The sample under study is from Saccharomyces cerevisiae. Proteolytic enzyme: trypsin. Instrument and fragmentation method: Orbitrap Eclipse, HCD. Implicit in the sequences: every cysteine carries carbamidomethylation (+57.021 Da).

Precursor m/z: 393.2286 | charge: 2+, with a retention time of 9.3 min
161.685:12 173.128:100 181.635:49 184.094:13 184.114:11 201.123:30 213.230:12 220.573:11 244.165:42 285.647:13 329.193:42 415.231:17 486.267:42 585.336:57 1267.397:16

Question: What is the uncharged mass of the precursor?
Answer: Using (m/z − 1.00728) × 2, the mass is 784.443 Da.

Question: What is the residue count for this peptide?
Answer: 8 residues in total.

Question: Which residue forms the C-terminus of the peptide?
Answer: K (lysine).

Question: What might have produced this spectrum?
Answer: SLVAGNPK
Probability correct: 0.99

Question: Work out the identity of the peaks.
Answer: a2 (173.128), b2 (201.123), y2 (244.165), y4 (415.231), y5 (486.267), y6 (585.336)

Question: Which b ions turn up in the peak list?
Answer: b2.